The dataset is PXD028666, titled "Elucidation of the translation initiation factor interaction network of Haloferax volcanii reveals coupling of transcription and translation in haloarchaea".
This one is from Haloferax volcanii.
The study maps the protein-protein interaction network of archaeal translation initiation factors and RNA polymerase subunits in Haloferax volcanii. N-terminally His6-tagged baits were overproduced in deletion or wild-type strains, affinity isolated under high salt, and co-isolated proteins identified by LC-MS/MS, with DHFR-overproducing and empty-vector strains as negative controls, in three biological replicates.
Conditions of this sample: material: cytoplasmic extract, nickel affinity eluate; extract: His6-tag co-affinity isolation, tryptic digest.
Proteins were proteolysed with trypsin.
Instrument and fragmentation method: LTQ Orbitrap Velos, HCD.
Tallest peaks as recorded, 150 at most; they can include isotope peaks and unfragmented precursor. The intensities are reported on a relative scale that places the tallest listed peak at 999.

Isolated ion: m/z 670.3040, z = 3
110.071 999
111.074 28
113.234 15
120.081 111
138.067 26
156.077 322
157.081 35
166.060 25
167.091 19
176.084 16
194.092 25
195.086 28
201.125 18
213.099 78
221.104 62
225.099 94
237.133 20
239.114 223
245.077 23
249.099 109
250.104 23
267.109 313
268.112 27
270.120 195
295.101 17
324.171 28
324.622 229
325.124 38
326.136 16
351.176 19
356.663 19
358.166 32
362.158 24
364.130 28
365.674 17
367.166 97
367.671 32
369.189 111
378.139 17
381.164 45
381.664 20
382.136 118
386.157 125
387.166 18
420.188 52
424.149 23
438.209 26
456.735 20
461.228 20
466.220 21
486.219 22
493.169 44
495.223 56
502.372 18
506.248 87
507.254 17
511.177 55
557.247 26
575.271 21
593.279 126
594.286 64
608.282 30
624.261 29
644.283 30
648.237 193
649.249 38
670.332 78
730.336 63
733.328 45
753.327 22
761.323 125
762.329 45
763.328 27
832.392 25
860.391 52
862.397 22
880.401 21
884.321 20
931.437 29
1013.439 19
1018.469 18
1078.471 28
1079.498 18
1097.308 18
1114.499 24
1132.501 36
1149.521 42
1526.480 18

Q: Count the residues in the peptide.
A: 18 amino acid residues.

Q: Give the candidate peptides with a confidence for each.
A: HEHEDIVASNFHSHVGGH
Probability: 0.99
Runners-up: -

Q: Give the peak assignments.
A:
ion	m/z
imm. H	110.071
y1	156.077
b2	267.109
b5^2	324.622
a2	239.114
y3	270.120
b5	648.237
y6	593.279
b6	761.323
b3-H2O	386.157
int(HED)	382.136
imm. F	120.081
y4	369.189
b2-H2O	249.099
int(HS)	225.099
y5	506.248
y2	213.099
y6+i	594.286
y7	730.336
int(HEDI)	495.223
int(EHED)	511.177
int(ASNF)	420.188
b7	860.391
a6	733.328
b6^2	381.164
b6+i	762.329
y11	1149.521
b5^2+i	325.124
b10	1132.501
y1+i	157.081
b8	931.437
y10	1078.471
imm. H+i	111.074
y2-H2O	195.086
b2+i	268.112
b6+2i	763.328
y1-H2O	138.067
a7	832.392
b10-H2O	1114.499
int(HSH)	362.158
b2-H2O+i	250.104
int(ED)	245.077
y11^2	575.271
b8^2	466.220
int(HV)	237.133
int(HSHV)	461.228
b6^2+i	381.664
y4-H2O	351.176
y7-H2O^2	356.663
b9	1018.469
y5+i	507.254
y7^2	365.674

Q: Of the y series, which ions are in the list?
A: y1, y2, y3, y4, y5, y6, y7, y10 and y11.